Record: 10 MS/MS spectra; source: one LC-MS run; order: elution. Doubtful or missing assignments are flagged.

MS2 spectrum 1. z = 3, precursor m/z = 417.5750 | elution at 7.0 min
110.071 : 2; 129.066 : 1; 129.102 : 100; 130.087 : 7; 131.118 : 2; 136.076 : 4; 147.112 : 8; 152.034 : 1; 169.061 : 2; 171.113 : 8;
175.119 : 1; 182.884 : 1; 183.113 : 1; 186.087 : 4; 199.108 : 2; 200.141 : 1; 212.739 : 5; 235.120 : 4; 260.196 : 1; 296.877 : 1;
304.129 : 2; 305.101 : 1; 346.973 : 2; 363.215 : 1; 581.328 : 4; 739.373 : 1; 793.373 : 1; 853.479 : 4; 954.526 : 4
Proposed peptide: AKPTGSKGTYLK
Estimated confidence: fairly confident, 90%
Formula: C56H95N15O17 | Monoisotopic mass: 1249.7030 Da | Order taken from the database: A1-K2, G5-K7, G8-Y10
Ions assigned:
- y1-H2O, 129.102
- y1-NH3, 130.087
- imm(Y), 136.076
- y1, 147.112
- b2-NH3, 183.113
- b2, 200.141
- y2, 260.196
- y5, 581.328
- y8, 853.479
- y9, 954.526

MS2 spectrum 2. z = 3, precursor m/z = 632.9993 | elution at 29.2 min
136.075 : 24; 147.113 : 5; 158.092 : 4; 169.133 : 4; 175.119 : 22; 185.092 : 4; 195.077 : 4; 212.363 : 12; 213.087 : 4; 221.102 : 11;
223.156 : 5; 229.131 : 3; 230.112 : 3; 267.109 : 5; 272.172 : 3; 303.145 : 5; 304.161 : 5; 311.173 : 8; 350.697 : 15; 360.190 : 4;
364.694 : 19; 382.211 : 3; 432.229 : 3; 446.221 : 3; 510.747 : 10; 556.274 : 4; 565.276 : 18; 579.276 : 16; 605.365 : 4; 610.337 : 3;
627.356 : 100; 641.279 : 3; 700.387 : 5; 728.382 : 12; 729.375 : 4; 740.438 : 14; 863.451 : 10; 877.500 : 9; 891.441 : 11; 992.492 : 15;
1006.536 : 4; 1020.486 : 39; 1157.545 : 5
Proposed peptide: YRLGTHYEHLPVN[+0.9840]APK selected as M+1
Estimated confidence: doubtful, 35%
Next best: anything else [leaning, 65%]
Ions assigned:
- imm(Y), 136.075
- y1, 147.113
- b2-NH3, 303.145
- b6++, 364.694
- b7++, 446.221
- b8++, 510.747
- b9++, 579.276
- a6, 700.387
- b6, 728.382
- a7, 863.451
- b7, 891.441
- a8, 992.492
- b8, 1020.486
- b9, 1157.545

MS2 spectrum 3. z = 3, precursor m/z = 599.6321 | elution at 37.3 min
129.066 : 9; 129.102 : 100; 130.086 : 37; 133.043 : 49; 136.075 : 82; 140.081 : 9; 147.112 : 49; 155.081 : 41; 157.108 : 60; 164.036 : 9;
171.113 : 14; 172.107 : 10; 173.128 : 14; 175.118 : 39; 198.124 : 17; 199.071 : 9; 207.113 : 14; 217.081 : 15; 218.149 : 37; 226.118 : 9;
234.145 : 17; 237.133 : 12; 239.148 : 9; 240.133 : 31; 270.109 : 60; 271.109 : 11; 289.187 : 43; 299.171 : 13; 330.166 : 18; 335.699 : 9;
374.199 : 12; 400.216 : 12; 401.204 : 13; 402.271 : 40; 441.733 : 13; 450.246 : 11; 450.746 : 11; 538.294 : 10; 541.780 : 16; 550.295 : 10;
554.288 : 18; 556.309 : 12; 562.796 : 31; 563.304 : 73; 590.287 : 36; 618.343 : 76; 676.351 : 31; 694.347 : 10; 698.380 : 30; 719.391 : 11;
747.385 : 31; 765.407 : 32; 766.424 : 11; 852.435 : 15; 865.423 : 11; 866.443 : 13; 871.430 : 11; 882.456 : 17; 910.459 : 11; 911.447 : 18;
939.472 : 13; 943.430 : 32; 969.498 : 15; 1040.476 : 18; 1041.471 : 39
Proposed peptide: LGQKD[+14.0157]AAC[+57.0215]SSFAELASK
Estimated confidence: leaning, 70%
Next best: LGQK[+14.0157]DAAC[+57.0215]SSFAELASK [doubtful, 20%]
Localization is not certain.
Ions assigned (first sequence):
- y1-H2O, 129.102
- y1-NH3, 130.086
- imm(C(cam)), 133.043
- y1, 147.112
- b2, 171.113
- y2, 234.145
- b3, 299.171
- y7-H2O++, 374.199
- int. KD[+14.0157]AA, 400.216
- int. ELAS, 401.204
- b5-H2O, 538.294
- b5, 556.309
- b11++, 590.287
- y6, 618.343
- b7, 698.380
- y7, 765.407
- y8, 852.435
- y9, 939.472

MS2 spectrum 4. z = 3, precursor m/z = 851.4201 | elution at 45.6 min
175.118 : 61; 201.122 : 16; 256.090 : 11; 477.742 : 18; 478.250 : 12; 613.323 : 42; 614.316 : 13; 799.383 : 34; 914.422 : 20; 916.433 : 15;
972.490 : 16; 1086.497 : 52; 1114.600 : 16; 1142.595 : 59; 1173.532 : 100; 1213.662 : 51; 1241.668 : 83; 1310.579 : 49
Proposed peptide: AC[+57.0215]RELGIATVAVHSTADADAMHVR selected as M+1
Estimated confidence: fairly confident, 90%
Formula: C105H175N35O35S2 | Monoisotopic mass: 2550.2431 Da | Order taken from the database: A1-T9, V10-A11, T15-A16, A18-D19, A20-V23
Ions assigned:
- y1, 175.118
- int. TV, 201.122
- b9-H2O++, 477.742
- y5, 613.323
- y7, 799.383
- y8, 914.422
- b9, 972.490
- y10, 1086.497
- a11, 1114.600
- b11, 1142.595
- y11, 1173.532
- a12, 1213.662
- b12, 1241.668
- y12, 1310.579

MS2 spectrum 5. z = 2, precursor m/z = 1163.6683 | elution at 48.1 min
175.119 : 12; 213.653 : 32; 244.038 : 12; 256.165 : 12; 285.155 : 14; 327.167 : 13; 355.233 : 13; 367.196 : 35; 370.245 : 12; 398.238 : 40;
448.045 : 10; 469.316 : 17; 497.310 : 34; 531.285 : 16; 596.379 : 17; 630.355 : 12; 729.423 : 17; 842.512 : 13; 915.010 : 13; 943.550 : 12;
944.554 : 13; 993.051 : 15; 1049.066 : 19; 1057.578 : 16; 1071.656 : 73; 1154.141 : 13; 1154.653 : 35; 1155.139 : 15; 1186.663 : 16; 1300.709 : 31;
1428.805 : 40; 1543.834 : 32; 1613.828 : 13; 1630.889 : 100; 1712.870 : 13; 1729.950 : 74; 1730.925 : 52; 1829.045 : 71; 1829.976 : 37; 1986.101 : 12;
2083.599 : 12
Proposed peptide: VLQGVVVSDKNDKTIVVQVER selected as M+1
Estimated confidence: confident, 99%
Formula: C101H177N29O33 | Monoisotopic mass: 2324.3064 Da | Order taken from the database: V1-Q3, Q18-E20
Ions assigned:
- y1, 175.119
- int. GVV, 256.165
- int. QGV, 285.155
- int. GVVV, 355.233
- a4, 370.245
- b4, 398.238
- a5, 469.316
- b5, 497.310
- y4, 531.285
- b6, 596.379
- y5, 630.355
- y6, 729.423
- y7, 842.512
- y16++, 915.010
- y8, 943.550
- y8 isotope, 944.554
- y18++, 993.051
- y9, 1071.656
- precursor-H2O++, 1154.141
- precursor-NH3++, 1154.653
- y10, 1186.663
- y11, 1300.709
- y12, 1428.805
- y13, 1543.834
- y14-NH3, 1613.828
- y14, 1630.889
- y15, 1729.950
- y16, 1829.045

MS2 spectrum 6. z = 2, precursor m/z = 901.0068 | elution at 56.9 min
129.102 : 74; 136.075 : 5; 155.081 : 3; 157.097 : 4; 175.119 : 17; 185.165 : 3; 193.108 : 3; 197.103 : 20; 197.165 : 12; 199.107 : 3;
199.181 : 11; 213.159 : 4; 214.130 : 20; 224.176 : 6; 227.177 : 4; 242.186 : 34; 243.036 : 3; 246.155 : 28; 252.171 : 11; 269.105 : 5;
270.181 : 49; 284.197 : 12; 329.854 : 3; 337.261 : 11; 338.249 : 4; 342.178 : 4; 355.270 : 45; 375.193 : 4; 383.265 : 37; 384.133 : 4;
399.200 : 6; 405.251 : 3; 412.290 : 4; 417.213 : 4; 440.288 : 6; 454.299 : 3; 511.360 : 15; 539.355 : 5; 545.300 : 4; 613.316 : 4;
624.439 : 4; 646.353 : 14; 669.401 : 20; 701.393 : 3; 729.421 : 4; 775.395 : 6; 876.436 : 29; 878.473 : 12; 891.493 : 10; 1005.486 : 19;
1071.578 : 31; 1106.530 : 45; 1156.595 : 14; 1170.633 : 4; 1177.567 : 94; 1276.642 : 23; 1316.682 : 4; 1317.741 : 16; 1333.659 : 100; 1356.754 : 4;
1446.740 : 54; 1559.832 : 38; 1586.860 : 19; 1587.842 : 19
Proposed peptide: IKLLGVASE[+14.0157]SE[+14.0157]TGIEAR
Estimated confidence: tentative, 45%
Next best: anything else [tentative, 55%]
Ions assigned:
- int. GV-CO, 129.102
- int. GV, 157.097
- y1, 175.119
- int. LL-CO, 199.181
- b2-H2O, 224.176
- int. LL, 227.177
- b2, 242.186
- y2, 246.155
- int. LGV, 270.181
- int. LLG, 284.197
- b3-H2O, 337.261
- b3-NH3, 338.249
- b3, 355.270
- y3, 375.193
- int. LLGV, 383.265
- int. KLLG, 412.290
- y5, 545.300
- b6, 624.439
- y6, 646.353
- y8, 876.436
- y10, 1106.530
- y11, 1177.567
- y12, 1276.642
- y13, 1333.659
- y14, 1446.740
- y15, 1559.832

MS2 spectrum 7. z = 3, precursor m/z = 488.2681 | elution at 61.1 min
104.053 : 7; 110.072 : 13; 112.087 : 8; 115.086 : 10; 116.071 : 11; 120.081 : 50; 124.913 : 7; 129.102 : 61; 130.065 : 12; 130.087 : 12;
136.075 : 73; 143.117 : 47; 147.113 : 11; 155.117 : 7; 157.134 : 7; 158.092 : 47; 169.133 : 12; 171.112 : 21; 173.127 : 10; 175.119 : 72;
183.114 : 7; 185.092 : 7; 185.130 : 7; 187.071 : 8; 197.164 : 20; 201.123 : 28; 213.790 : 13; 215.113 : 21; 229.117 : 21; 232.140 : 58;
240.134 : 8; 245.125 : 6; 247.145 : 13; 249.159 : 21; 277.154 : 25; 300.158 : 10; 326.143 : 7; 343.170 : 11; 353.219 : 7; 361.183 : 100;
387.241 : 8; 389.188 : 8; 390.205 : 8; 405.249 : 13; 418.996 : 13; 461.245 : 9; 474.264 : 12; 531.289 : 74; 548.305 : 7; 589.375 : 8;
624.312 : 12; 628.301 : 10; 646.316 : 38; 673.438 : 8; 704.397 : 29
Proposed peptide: K[+14.0157]VYIADLDGIEGR
Estimated confidence: leaning, 80%
Next best: anything else [doubtful, 20%]
Ions assigned:
- imm(R-NH3), 112.087
- imm(Y), 136.075
- int. GI-CO, 143.117
- int. IA-CO, 157.134
- y1-NH3, 158.092
- int. GI, 171.112
- y1, 175.119
- int. IA, 185.130
- int. AD, 187.071
- int. DL-CO, 201.123
- y2-NH3, 215.113
- int. DL, 229.117
- y2, 232.140
- int. YI-CO, 249.159
- int. YI, 277.154
- int. IAD, 300.158
- y3-H2O, 343.170
- y3, 361.183
- b3-H2O, 387.241
- b3, 405.249
- y4, 474.264
- y5, 531.289
- b5, 589.375
- y6-H2O, 628.301
- y6, 646.316
- b6, 704.397

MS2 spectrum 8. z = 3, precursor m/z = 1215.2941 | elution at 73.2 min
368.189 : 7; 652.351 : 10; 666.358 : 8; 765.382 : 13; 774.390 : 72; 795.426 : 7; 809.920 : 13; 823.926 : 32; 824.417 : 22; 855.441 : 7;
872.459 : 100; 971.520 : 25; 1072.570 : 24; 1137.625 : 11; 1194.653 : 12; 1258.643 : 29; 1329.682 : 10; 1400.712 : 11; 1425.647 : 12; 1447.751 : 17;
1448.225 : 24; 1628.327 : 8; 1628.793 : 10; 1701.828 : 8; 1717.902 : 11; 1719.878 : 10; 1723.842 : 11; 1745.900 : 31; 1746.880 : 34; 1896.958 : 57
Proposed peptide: LGTGRPHLSFAGHTDVVPVGNEAAWTVPPFAGEVR selected as M+2
Estimated confidence: fairly confident, 90%
Formula: C165H249N47O47 | Monoisotopic mass: 3640.8539 Da | Order taken from the database: L1-A11, T14-D15, P18-N21, P28-R35
Ions assigned:
- int. PVGN, 368.189
- b13++, 666.358
- y14++, 765.382
- b15++, 774.390
- b16++, 823.926
- y8-NH3, 855.441
- y8, 872.459
- y9, 971.520
- y10, 1072.570
- b11, 1137.625
- b12, 1194.653
- y11, 1258.643
- y12, 1329.682
- y13, 1400.712
- a17, 1717.902
- b17, 1745.900
- y18, 1896.958

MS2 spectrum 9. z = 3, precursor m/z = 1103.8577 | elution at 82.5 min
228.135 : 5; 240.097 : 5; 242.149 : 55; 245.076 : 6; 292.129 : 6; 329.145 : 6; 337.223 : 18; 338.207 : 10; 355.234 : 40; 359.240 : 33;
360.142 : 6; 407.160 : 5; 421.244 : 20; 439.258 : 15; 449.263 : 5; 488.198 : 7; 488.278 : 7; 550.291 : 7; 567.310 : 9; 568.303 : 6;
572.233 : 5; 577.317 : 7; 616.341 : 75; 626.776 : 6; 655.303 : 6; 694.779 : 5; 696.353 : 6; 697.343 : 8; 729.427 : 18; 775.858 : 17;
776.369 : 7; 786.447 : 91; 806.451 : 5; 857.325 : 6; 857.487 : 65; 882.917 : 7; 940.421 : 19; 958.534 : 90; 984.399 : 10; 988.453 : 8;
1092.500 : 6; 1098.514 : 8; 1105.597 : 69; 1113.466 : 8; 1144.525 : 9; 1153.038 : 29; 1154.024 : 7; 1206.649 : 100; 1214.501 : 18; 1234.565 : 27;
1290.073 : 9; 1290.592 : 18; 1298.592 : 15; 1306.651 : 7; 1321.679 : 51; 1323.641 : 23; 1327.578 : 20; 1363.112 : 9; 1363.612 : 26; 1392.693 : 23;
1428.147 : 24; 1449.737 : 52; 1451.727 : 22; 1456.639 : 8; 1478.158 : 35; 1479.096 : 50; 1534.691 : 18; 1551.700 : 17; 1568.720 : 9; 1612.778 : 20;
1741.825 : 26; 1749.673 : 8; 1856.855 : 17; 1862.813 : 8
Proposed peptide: QLLTEEQYNQAIDEYGADTFTAGIGAEAIR and a sodium ion in place of a proton (+21.982 Da), position not fixed by the fragments
Estimated confidence: fairly confident, 90%
Ions assigned:
- int. GIG, 228.135
- b2, 242.149
- int. QY, 292.129
- int. GAEA, 329.145
- b3-H2O, 337.223
- b3-NH3, 338.207
- b3, 355.234
- y3, 359.240
- int. TEE, 360.142
- b4-NH3, 439.258
- int. TEEQ, 488.198
- y4, 488.278
- b5-H2O, 567.310
- b5-NH3, 568.303
- y6, 616.341
- b6-H2O, 696.353
- b6-NH3, 697.343
- y7, 729.427
- y8, 786.447
- y9, 857.487
- y10, 958.534
- b8-NH3, 988.453
- y11, 1105.597
- y22-NH3++, 1144.525
- y22++, 1153.038
- y12, 1206.649
- y23++, 1234.565
- y24-NH3++, 1290.073
- y24++, 1298.592
- y13, 1321.679
- y25++, 1363.112
- y25++ isotope, 1363.612
- y14, 1392.693
- y15, 1449.737
- y27++, 1478.158
- y28++, 1534.691
- b13-NH3, 1551.700
- b13, 1568.720
- y16, 1612.778
- y17, 1741.825

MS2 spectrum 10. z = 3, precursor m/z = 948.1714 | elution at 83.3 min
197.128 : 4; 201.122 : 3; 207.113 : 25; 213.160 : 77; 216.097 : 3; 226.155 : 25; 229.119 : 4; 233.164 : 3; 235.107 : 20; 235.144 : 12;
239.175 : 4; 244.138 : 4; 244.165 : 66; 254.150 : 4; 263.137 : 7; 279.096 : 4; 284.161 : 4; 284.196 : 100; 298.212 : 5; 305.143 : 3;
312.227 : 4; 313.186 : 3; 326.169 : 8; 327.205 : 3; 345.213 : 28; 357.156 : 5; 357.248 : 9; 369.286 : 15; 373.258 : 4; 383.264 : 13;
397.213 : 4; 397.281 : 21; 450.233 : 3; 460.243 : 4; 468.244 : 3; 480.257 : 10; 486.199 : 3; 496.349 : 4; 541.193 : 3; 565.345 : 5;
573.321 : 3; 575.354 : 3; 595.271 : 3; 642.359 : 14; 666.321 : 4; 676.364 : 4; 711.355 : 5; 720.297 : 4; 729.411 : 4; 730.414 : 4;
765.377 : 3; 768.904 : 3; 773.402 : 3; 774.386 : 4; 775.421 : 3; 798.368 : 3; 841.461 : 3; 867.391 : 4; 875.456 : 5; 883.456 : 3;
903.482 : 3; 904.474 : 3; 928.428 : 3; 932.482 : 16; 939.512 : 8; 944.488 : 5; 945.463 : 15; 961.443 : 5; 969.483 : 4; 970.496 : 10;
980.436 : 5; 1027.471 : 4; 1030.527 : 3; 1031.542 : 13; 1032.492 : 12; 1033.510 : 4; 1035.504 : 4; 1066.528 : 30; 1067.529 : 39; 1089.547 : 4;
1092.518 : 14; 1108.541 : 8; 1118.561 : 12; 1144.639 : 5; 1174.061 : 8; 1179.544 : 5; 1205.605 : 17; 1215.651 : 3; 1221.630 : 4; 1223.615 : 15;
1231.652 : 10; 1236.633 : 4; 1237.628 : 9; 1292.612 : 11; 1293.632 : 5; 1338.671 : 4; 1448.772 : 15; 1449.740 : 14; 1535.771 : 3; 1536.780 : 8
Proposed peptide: VIALVYDFDGTLSPKPMQEYAFLPK
Estimated confidence: fairly confident, 90%
Formula: C135H204N28O37S | Monoisotopic mass: 2841.4663 Da | Order taken from the database: V1-I2, D7-G10, T11-L12, P16-Y20, A21-F22, P24-K25
Ions assigned:
- b2, 213.160
- y2-H2O, 226.155
- y2, 244.165
- b3, 284.196
- int. IAL, 298.212
- int. SPK, 313.186
- int. PMQ, 357.156
- y3, 357.248
- a4, 369.286
- b4, 397.281
- int. PMQE, 486.199
- b5, 496.349
- int. YDFD, 541.193
- y5, 575.354
- y11++, 676.364
- int. PMQEYA, 720.297
- y15++, 875.456
- b8-H2O, 903.482
- y19++, 1092.518
- y9-H2O, 1108.541
- y20++, 1174.061
- y10-H2O, 1205.605
- y10, 1223.615
- y12, 1448.772
- y13, 1535.771

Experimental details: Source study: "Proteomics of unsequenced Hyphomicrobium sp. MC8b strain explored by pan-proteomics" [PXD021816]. This one is from Hyphomicrobium sp. MC8b. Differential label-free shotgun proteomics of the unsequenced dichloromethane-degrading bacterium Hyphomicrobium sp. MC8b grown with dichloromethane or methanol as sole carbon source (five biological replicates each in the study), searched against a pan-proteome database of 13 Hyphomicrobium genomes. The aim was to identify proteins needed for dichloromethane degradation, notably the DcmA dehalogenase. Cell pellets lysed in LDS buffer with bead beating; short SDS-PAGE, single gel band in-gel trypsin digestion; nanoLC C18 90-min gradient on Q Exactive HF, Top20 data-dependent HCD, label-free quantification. Conditions of this sample: strain: MC8b; material: cells; medium: mineral minimal medium; time: exponential phase; genome: PRJEB40967. Enzyme used for proteolysis: trypsin. The spectra were recorded on Q Exactive HF.